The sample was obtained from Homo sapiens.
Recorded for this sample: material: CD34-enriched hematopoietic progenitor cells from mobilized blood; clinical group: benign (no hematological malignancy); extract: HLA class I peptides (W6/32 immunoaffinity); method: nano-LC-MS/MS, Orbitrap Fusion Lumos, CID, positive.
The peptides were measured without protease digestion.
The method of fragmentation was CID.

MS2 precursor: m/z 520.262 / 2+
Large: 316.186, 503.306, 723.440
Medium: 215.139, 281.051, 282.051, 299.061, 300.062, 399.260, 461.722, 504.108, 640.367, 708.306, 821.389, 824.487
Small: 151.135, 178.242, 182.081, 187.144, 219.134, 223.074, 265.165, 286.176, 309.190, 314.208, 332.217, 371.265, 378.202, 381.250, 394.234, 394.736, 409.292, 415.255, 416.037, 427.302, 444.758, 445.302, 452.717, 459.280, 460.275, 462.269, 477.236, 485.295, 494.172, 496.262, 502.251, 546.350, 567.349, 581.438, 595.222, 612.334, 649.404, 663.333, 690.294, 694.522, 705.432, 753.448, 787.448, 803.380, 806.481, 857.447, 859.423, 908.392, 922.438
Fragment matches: 219.134 = y2, 314.208 = y3-H2O, 332.217 = y3, 445.302 = y4, 494.172 = b4, 546.350 = y5, 595.222 = b5, 690.294 = b6-H2O, 708.306 = b6, 803.380 = b7-H2O, 821.389 = b7, 922.438 = b8
Peptide: SM(+15.99)MQTLLTV
Confidence: possible
Close rivals: SMM(+15.99)QTLLTV - possible
Protein: Melanoma-associated antigen D2 (MAGED2, Q9UNF1)
Location: 25-33
Observed mass: 1038.509 Da